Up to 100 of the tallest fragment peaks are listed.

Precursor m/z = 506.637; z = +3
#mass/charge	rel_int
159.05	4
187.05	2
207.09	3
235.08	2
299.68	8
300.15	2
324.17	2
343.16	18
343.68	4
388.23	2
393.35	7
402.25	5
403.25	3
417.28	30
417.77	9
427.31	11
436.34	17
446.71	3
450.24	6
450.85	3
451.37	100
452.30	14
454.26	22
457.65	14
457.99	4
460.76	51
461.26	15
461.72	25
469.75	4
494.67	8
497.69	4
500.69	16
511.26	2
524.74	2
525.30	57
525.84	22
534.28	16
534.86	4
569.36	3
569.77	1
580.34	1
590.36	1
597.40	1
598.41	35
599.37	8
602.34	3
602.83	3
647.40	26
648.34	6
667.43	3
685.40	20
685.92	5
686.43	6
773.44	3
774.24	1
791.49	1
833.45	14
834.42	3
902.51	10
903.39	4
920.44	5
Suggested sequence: [TMTpro]-ATGLWSFK[TMTpro] (prob. 99%)
Chemical formula: C60[13C]14H114N12[15N]4O17
Intensity explained: 69%
Bond coverage: 5 of 7
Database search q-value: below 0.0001
Source protein: Putative lipoprotein (KY5_3625, A0A291QAZ0)
Taxon: Streptomyces formicae
Marked peaks:
159.05 Imm-W
299.68 y2++
324.17 b4++
343.16 y3++
417.28 b5++
427.31 y4-H2O++
436.34 y4++
451.37 y1
452.30 y1 M+1
460.76 b6++
500.69 precursor-H2O+++
525.30 b7-H2O++
534.28 b3
598.41 y2
599.37 y2 M+1
647.40 b4
648.34 b4 M+1
667.43 y3-H2O
685.40 y3
833.45 b5
834.42 b5 M+1
902.51 b6-H2O
903.39 b6-H2O M+1
920.44 b6

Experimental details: The analysed material came from Streptomyces formicae. Sample conditions: material: whole-cell biomass; medium: SFM agar; time: 5 days growth. Protease: trypsin. The instrument was Orbitrap Eclipse, and the fragmentation method was CID. Fragment tolerance: 0.5 m/z.